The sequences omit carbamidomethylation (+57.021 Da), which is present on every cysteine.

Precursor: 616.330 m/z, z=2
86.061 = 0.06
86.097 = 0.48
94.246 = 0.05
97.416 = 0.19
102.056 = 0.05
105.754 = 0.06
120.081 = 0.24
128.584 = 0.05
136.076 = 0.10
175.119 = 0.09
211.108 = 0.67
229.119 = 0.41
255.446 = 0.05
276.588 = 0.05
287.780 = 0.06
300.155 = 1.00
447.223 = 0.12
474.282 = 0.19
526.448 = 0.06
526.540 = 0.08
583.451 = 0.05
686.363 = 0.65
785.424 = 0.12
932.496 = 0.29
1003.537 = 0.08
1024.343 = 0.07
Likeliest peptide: [Acetyl]-SVAFVPDWLR (0.99)
Molecular formula: C59H86N14O15 | Monoisotopic mass: 1230.6397 Da | Backbone bonds with an ion: 6 of 9 | Order not fixed by the main ion series: S1-V2, P6-D7, W8-L9
Peak identities: 175.119 -> y1; 474.282 -> y3; 686.363 -> y5; 785.424 -> y6; 932.496 -> y7; 1003.537 -> y8; 229.119 -> b2; 300.155 -> b3; 447.223 -> b4; 211.108 -> b2-18; 102.056 -> a1; 86.097 -> imm L/I; 120.081 -> imm F

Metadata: The biological source of the sample is Homo sapiens. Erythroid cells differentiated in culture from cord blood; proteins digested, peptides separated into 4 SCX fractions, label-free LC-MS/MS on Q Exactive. Experimental condition: material: erythroid cells differentiated from umbilical cord blood; fraction: SCX fraction 4; method: label-free, Q Exactive. Enzymatic digestion was performed using trypsin. The fragmentation method was HCD.